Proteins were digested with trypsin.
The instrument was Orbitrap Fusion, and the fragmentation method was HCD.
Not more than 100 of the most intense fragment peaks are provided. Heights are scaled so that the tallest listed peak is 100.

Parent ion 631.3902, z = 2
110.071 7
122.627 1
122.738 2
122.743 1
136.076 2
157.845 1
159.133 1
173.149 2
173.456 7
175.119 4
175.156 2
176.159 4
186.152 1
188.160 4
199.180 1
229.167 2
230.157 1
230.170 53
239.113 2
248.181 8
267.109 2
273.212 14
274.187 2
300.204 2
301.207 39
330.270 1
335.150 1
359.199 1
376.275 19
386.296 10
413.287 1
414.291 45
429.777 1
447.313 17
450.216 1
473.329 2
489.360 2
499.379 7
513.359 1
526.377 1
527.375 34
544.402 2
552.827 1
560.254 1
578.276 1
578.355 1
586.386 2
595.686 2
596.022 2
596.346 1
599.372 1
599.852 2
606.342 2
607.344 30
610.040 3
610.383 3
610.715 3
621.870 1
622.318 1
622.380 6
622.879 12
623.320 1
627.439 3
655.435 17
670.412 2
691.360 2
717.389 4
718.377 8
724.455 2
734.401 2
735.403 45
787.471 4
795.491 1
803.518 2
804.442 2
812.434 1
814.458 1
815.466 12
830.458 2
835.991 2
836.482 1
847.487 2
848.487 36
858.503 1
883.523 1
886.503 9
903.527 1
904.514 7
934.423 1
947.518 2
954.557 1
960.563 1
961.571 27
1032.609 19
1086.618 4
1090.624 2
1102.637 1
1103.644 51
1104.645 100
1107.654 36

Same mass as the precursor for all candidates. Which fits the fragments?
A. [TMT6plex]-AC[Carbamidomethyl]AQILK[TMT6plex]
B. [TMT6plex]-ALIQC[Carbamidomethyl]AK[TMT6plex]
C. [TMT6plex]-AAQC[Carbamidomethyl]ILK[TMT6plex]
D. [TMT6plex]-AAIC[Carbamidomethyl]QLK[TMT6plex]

B, namely [TMT6plex]-ALIQC[Carbamidomethyl]AK[TMT6plex]. Matched b and y ions by option: 5 for A, 12 for B, 5 for C and 5 for D.

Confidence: 0.99
Annotated peaks:
m/z 230.170: whole tag
m/z 273.212: a1+
m/z 301.207: b1+
m/z 376.275: y1+
m/z 386.296: a2+
m/z 414.291: b2+
m/z 447.313: y2+
m/z 499.379: a3+
m/z 527.375: b3+
m/z 607.344: y3+
m/z 622.380: prec-H2O++
m/z 622.879: prec-NH3++
m/z 627.439: a4+
m/z 655.435: b4+
m/z 717.389: y4-H2O+
m/z 718.377: y4-NH3+
m/z 735.403: y4+
m/z 787.471: a5+
m/z 815.466: b5+
m/z 848.487: y5+
m/z 858.503: a6+
m/z 886.503: b6+
m/z 961.571: y6+